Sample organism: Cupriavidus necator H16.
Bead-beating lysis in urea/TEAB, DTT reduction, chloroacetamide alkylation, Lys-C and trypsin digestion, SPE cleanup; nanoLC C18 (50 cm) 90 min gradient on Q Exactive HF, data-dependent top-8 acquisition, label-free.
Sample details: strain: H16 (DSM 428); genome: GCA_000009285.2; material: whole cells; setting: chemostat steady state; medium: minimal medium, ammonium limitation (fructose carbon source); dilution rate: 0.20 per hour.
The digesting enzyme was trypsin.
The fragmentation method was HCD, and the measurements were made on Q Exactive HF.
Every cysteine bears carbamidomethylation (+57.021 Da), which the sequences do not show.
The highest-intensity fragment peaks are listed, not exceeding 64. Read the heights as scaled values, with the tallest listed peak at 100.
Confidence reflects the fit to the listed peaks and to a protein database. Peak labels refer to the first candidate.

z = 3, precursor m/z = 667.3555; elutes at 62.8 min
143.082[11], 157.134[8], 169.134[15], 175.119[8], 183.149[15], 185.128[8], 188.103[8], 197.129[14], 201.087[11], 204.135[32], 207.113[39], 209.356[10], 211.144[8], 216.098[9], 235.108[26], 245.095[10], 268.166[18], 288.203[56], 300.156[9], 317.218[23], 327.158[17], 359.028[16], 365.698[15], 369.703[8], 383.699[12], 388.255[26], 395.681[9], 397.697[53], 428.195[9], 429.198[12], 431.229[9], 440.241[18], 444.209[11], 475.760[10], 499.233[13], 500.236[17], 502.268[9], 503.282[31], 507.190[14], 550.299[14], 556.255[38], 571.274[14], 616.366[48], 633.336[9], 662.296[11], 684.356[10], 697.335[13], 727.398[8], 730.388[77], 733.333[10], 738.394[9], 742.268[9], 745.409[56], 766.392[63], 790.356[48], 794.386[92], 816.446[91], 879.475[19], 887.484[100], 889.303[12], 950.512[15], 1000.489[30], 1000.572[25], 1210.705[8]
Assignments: 143.082 is internal AA; 157.134 is internal LA-CO; 169.134 is internal PV-CO; 183.149 is internal PL-CO; 185.128 is internal LA; 197.129 is internal PV; 201.087 is internal AE; 204.135 is y2; 207.113 is a2; 211.144 is internal PL; 235.108 is b2; 268.166 is internal APV; 300.156 is internal IDA; 317.218 is y3; 388.255 is y4; 428.195 is internal PVAC; 429.198 is internal AEID; 431.229 is b4; 499.233 is internal PVACA; 502.268 is b5; 503.282 is y5; 556.255 is internal PVACAG; 616.366 is y6; 662.296 is b6; 727.398 is y7-H2O; 733.333 is b7; 745.409 is y7; 790.356 is b8; 816.446 is y8; 887.484 is y9; 1000.489 is b10; 1000.572 is y10; 1210.705 is y12
Possible sequences:
* YAPVACAGPLLAAEIDALGK (prob. 99%)
Mods: only the fixed ones
Elemental formula: C90H146N22O27S
Explained intensity: 55%
Bonds covered: 15 of 19
Source protein: Phosphoglycerate kinase, plasmid (cbbKP, P50320)
Taxon: Cupriavidus necator
Precursor neutral mass: 1999.045 Da
Stretches of unproven order: Y1-A2, P3-V4, P9-L10, G19-K20